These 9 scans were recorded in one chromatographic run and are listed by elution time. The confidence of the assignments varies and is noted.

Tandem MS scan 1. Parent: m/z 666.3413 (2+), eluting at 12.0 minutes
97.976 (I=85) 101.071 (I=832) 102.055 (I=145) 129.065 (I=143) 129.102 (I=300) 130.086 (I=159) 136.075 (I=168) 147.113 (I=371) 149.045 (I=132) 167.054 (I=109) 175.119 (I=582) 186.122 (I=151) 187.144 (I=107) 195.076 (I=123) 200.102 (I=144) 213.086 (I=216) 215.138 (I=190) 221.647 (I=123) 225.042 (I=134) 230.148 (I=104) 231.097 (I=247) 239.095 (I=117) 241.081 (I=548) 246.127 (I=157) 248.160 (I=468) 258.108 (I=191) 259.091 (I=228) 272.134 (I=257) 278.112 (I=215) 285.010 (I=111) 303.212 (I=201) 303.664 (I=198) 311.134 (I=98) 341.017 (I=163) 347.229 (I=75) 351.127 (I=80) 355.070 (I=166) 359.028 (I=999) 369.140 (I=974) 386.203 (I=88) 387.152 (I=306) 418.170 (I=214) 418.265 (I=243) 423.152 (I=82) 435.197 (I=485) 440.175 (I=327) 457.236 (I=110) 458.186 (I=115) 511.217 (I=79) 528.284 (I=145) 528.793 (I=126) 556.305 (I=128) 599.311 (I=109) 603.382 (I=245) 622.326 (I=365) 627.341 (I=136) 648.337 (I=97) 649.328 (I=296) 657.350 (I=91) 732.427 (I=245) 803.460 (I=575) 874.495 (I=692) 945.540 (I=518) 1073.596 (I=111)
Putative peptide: EEQAAAEK[Carbamidomethyl]AVTK
ID confidence: 0.75
Fragment assignments:
  369.140 b3-18
  101.071 immonium Q
  874.495 y8
  803.460 y7
  241.081 b2-18
  945.540 y9
  248.160 y2
  147.113 y1
  440.175 b4-18
  387.152 b3
  129.102 y1-18
  231.097 a2
  732.427 y6
  603.382 y5
  418.265 y4
  259.091 b2
  258.108 internal EQ
  130.086 y1-17
  102.055 a1
  200.102 internal QA
  528.793 y10-17^2+
  458.186 b4
  1073.596 y10
  457.236 internal AAEK[Carbamidomethyl]
  230.148 y2-18
  386.203 internal AEK[Carbamidomethyl]
  511.217 b5-18
  347.229 y3

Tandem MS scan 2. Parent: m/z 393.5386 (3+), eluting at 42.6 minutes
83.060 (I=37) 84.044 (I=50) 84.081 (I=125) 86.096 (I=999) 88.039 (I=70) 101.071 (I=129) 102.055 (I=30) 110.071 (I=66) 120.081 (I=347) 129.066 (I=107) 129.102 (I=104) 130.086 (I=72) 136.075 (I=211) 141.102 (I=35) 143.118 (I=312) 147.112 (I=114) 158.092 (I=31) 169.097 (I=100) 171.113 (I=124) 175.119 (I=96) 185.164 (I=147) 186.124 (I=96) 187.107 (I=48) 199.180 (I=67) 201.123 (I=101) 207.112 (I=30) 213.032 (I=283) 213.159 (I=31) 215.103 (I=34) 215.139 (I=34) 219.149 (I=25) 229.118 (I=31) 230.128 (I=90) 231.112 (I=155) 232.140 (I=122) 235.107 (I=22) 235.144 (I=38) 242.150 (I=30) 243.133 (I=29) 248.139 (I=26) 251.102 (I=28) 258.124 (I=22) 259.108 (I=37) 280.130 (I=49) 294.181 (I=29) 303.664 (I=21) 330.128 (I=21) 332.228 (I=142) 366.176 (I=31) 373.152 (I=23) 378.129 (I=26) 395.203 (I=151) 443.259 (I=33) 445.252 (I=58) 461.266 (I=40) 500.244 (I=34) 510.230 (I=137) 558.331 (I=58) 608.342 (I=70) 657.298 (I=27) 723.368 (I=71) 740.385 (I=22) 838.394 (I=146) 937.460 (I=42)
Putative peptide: AGLVDDFEK[Carbamidomethyl]K
ID confidence: 0.75
Fragment assignments:
  86.096 immonium L/I
  120.081 immonium F
  838.394 y6
  332.228 y2
  101.071 a2
  84.081 immonium K-17
  147.112 y1
  129.066 b2
  129.102 y1-18
  130.086 y1-17
  723.368 y5
  88.039 immonium D
  608.342 y4
  84.044 immonium E-18
  937.460 y7
  461.266 y3
  443.259 y3-18
  242.150 b3
  102.055 immonium E
  378.129 internal DDF
  330.128 internal VDD

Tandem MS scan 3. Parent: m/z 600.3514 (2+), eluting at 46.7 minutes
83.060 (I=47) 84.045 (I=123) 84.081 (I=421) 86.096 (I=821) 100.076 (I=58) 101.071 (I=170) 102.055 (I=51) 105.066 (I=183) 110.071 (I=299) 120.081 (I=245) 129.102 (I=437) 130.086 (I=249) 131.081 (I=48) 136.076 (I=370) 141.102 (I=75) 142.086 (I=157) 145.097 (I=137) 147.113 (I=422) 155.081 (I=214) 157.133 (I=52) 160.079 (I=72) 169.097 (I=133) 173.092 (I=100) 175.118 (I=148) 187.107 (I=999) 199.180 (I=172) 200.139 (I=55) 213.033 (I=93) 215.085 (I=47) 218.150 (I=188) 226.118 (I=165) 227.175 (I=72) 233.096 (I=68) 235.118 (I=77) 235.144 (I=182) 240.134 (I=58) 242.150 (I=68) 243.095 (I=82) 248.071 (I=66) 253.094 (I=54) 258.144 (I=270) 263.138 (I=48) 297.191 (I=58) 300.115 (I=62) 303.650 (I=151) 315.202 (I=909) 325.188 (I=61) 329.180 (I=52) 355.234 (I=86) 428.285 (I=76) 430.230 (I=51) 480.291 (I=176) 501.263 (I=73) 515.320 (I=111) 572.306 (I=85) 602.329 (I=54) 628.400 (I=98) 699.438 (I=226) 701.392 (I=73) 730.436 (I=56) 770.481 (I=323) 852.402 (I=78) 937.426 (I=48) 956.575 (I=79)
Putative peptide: ATAK[Carboxymethyl]AALSLPAK
ID confidence: 0.75
Fragment assignments:
  315.202 y3
  86.096 immonium L/I
  129.102 y1-18
  147.113 y1
  84.081 immonium K-17
  770.481 y8
  258.144 internal AK[Carboxymethyl]
  130.086 y1-17
  699.438 y7
  155.081 b2-18
  218.150 y2
  226.118 b3-18
  145.097 a2
  169.097 internal PA
  515.320 y5
  173.092 b2
  628.400 y6
  572.306 b6
  956.575 y9
  428.285 y4
  141.102 internal PA-28
  501.263 b5
  297.191 y3-18
  200.139 y2-18
  329.180 internal AK[Carboxymethyl]A
  430.230 b4

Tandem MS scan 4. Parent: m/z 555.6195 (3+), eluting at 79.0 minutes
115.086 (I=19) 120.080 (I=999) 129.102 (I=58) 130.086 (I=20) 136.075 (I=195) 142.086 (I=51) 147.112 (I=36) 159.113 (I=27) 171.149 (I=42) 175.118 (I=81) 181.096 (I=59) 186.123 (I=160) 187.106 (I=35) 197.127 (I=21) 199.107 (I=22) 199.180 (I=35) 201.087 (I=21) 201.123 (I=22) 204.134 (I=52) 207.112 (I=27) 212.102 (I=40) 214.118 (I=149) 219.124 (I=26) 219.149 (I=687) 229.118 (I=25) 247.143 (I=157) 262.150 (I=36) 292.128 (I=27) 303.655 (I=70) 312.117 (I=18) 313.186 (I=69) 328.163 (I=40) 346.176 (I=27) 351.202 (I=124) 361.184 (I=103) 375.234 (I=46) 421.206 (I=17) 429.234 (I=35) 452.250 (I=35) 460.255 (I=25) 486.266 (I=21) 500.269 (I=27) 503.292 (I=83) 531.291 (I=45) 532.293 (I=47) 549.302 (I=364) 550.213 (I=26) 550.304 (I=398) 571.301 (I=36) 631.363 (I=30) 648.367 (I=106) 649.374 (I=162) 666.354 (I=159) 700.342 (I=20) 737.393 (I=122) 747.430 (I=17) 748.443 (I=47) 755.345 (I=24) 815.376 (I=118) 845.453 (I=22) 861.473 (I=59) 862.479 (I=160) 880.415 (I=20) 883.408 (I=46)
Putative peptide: K[Carboxymethyl]LEAAEDIAYQLSR
ID confidence: 0.70
Fragment assignments:
  136.075 immonium Y
  666.354 y5
  737.393 y6
  815.376 b7
  503.292 y4
  175.118 y1
  142.086 b2-17^2+
  375.234 y3
  262.150 y2
  571.301 b5
  429.234 b3
  500.269 b4
  159.113 a1
  486.266 y4-17
  700.342 b6

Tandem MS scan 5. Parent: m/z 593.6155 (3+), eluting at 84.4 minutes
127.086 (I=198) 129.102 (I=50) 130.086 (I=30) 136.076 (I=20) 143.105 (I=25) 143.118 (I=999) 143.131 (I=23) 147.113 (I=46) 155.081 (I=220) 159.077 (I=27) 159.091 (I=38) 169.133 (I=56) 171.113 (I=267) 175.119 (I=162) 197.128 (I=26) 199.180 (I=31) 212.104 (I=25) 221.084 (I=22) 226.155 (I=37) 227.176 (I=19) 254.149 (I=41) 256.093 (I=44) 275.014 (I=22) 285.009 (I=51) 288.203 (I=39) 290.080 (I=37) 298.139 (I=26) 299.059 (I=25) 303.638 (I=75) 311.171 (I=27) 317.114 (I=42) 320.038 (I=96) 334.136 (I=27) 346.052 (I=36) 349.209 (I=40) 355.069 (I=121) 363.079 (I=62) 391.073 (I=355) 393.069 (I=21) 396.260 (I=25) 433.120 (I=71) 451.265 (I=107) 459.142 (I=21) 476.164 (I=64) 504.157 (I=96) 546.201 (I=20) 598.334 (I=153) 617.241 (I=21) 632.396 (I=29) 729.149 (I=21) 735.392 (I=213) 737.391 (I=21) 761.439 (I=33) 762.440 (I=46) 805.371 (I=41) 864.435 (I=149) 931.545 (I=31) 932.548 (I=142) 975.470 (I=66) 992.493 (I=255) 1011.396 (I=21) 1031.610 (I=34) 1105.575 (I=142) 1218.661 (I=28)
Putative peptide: GLRFDESPDYM[Oxidation]YLR with an M+1 precursor
ID confidence: 0.25
Fragment assignments:
  143.118 a2
  171.113 b2
  175.119 y1
  451.265 y3
  288.203 y2
  136.076 immonium Y

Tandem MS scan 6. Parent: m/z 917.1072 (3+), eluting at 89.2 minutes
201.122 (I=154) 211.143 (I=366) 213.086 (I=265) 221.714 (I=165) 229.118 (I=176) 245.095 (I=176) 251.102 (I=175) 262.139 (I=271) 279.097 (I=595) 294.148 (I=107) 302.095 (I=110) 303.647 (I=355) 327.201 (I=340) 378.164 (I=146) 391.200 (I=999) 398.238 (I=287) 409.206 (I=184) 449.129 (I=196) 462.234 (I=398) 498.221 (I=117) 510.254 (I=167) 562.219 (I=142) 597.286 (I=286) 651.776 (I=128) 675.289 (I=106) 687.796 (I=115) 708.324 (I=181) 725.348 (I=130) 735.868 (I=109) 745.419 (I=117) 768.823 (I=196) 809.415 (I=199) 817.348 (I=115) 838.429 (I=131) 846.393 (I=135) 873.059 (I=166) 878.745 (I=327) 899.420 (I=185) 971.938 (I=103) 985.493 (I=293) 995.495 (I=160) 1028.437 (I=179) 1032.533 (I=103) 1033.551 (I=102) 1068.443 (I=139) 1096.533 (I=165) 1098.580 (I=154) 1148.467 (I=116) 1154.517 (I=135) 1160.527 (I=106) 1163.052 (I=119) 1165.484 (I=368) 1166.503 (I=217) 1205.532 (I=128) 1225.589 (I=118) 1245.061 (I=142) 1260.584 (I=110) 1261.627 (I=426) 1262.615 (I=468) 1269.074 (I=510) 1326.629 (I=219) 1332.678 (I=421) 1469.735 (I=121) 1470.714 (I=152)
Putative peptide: IPPDC[Carbamidomethyl]TTELNHHAYLFLQSTFDK with an M+2 precursor
ID confidence: 0.99
Bonds covered: 13 of 22
Fragment assignments:
  391.200 y3-18
  1332.678 y11
  211.143 b2
  878.745 y22^3+
  985.493 y8
  597.286 y5
  262.139 y2
  409.206 y3
  708.324 b12^2+
  510.254 y4
  1098.580 y9
  846.393 y21^3+
  838.429 y7
  725.348 y6
  1469.735 y12
  1163.052 y19^2+

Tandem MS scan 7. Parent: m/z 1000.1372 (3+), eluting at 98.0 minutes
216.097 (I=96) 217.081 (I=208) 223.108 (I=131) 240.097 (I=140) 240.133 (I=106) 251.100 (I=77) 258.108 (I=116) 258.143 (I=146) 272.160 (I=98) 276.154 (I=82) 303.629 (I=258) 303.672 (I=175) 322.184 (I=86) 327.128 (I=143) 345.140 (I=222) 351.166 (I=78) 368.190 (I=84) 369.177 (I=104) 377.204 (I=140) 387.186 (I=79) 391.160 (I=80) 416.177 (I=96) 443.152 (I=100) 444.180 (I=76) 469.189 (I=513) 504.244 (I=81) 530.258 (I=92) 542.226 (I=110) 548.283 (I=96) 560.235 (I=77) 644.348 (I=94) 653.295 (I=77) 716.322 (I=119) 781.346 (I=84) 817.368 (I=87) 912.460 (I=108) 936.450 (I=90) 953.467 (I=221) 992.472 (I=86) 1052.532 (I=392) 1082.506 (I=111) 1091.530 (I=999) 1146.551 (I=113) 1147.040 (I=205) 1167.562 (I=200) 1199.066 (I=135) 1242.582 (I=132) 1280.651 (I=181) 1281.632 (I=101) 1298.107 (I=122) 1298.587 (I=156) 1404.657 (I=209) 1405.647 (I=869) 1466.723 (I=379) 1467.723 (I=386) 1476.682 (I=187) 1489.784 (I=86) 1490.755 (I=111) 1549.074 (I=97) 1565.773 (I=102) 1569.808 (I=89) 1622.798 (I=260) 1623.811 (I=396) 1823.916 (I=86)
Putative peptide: no peptide assigned

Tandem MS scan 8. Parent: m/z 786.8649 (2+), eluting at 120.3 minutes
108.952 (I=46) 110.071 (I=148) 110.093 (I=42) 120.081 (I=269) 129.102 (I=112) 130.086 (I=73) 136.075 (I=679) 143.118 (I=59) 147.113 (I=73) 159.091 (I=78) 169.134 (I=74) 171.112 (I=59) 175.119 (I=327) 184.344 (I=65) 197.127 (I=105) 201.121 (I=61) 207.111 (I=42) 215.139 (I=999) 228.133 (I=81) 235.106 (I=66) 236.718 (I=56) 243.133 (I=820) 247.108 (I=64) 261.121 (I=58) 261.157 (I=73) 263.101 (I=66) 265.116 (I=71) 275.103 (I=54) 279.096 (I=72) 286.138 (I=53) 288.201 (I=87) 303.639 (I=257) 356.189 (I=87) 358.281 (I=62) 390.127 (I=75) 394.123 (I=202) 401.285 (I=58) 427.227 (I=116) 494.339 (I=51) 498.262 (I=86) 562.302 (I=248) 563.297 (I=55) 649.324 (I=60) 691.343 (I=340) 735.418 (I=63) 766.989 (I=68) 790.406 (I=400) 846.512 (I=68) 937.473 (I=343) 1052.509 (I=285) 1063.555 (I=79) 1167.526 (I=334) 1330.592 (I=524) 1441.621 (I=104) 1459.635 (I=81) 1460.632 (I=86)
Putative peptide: unidentified

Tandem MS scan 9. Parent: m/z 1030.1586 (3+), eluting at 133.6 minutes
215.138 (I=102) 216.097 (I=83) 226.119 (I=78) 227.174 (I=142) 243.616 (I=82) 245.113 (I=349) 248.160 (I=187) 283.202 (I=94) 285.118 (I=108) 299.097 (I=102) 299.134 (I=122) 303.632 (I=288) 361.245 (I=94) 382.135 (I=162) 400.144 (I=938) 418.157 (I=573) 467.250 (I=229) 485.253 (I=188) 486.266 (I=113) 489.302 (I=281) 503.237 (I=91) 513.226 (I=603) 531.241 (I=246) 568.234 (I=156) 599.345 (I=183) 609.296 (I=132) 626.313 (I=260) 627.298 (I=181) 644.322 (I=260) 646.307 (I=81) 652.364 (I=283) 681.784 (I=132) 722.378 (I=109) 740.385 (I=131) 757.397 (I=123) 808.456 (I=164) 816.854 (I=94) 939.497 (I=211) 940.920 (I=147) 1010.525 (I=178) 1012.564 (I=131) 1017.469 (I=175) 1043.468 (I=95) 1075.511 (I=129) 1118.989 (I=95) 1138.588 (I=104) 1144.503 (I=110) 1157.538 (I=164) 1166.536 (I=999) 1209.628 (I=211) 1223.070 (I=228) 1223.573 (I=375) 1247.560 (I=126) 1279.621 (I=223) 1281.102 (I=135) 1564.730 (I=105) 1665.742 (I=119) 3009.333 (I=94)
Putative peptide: no confident match

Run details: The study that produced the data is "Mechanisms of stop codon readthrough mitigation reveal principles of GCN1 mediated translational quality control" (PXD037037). Species listed for the study: Caenorhabditis elegans and Homo sapiens. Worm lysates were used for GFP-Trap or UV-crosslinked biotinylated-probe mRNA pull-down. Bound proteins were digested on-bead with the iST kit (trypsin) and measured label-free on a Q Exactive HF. Digested with trypsin. Instrument used: Q Exactive HF. Fragmentation used: HCD.